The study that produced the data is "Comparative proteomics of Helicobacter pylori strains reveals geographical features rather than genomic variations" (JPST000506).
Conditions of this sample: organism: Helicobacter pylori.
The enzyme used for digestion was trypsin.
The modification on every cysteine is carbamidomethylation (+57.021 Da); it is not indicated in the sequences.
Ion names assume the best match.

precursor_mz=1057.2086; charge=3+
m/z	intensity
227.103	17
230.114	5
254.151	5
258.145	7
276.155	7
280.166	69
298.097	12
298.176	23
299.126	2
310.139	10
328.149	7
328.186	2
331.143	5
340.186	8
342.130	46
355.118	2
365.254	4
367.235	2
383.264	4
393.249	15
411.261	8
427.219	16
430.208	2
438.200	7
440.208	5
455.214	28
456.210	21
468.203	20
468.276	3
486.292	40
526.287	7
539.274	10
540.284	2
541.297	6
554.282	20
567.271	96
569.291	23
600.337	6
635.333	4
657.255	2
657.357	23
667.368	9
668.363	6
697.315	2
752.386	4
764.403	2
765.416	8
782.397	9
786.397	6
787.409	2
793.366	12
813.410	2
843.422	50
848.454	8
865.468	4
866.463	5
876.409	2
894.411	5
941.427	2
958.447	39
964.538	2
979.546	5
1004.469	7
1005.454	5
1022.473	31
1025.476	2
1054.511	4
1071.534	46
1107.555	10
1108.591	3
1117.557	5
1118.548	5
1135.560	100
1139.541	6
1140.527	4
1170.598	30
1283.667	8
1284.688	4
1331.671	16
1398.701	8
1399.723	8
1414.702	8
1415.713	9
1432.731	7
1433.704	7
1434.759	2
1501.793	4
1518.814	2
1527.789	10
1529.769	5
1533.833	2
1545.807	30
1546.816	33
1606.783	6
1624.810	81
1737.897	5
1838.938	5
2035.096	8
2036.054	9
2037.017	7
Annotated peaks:
- y2, 276.155
- y4, 486.292
- y5, 600.337
- y6, 657.357
- y7, 786.397
- y8, 843.422
- y9, 958.447
- y10, 1071.534
- y11, 1170.598
- y13, 1398.701
- y15, 1624.810
- y16, 1737.897
- y17, 1838.938
- b2, 298.097
- b3, 355.118
- b4, 468.203
- b5, 567.271
- b7, 793.366
- b8, 894.411
- b9, 1022.473
- b10, 1135.560
- b12, 1331.671
- b13, 1432.731
- b14, 1545.807
- y2-H2O, 258.145
- y4-H2O, 468.276
- y9-NH3, 941.427
- y10-NH3, 1054.511
- y15-H2O, 1606.783
- y26-NH3++, 1399.723
- b8-H2O, 876.409
- b9-H2O, 1004.469
- b9-NH3, 1005.454
- b10-H2O, 1117.557
- b13-H2O, 1414.702
- b13-NH3, 1415.713
- a4, 440.208
- a5, 539.274
- a10, 1107.555
- int(PE), 227.103
- int(TQ), 230.114
- int(PVT-H2O), 280.166
- int(PVT), 298.176
- int(PET-H2O), 310.139
- int(PET), 328.149
- int(DIV), 328.186
- int(CGI), 331.143
- int(LPE), 340.186
- int(PED), 342.130
- int(GIVP), 367.235
- int(LPVT), 411.261
- int(VPET), 427.219
- int(CGIV), 430.208
- int(LPED), 455.214
- int(PETQ), 456.210
- int(PEDIV), 554.282
- int(PETQL), 569.291
- int(PEDIVI), 667.368
- a5 isotope, 540.284
- int(PEDIVI) isotope, 668.363
- y7 isotope, 787.409
- b10-H2O isotope, 1118.548
- b14 isotope, 1546.816
Rank 1: HCGIVPETQLPVTLPEDIVIDGEGNPLEK, 99%
Modified residues: only the fixed ones | Monoisotopic mass: 3168.6013 Da | Matched intensity: 86% | Cleavages seen: 21 of 28 | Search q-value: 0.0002 | Source protein: Leucine--tRNA ligase (leuS, P56457) | Protein positions: 434-462 | Protein's organism: Helicobacter pylori | Measured neutral mass: 3168.604 Da